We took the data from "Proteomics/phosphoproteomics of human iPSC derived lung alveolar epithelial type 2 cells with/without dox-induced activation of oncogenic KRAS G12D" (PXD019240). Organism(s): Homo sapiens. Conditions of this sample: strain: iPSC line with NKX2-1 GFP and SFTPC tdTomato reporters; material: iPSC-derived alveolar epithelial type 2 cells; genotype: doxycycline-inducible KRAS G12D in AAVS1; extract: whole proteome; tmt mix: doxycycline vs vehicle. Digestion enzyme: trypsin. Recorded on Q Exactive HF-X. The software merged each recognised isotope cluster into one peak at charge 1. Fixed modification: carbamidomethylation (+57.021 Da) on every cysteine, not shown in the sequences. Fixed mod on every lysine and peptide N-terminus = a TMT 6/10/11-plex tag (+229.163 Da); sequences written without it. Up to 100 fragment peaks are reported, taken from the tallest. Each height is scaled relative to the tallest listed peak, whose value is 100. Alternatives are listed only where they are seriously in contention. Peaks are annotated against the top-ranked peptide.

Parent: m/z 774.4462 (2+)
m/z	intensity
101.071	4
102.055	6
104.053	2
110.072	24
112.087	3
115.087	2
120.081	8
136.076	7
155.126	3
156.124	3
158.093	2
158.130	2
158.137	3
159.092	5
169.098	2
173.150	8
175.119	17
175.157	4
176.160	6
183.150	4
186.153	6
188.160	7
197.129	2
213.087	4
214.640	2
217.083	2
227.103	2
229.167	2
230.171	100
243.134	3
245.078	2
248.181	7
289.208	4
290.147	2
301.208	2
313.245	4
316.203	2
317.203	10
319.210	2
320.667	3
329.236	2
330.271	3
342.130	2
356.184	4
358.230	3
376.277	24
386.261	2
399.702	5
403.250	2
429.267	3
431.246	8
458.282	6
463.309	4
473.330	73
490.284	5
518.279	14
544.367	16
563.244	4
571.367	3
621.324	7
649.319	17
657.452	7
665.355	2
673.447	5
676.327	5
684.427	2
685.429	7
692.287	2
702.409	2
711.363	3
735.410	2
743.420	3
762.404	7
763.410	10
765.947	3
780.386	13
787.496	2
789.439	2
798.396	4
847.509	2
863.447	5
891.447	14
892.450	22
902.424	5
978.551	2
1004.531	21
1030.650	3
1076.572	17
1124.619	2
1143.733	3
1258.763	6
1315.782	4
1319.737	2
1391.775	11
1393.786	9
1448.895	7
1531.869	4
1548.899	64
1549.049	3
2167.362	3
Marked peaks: {"376.277": "y1 +K", "473.330": "y2 +P", "544.367": "y3 +A", "657.452": "y4 +L", "317.203": "b1 +S", "431.246": "b2 +N", "518.279": "b3 +S", "649.319": "b4 +M", "762.404": "b5 +L", "891.447": "b6 +E", "1004.531": "b7 +L", "289.208": "a1", "403.250": "a2", "490.284": "a3", "621.324": "a4", "863.447": "a6", "102.055": "immonium E", "104.053": "immonium M", "230.171": "whole tag"}
Possible sequences:
#1 SNSMLELAPK | secure
Molecular formula: C62[13C]8H120N14[15N]2O20S; Calculated mass: 1546.8795 Da; Backbone bonds with an ion: 9 of 9; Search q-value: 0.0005; Protein: Cingulin (CGN, Q9P2M7); Organism: Homo sapiens; Residues the ladder does not order: none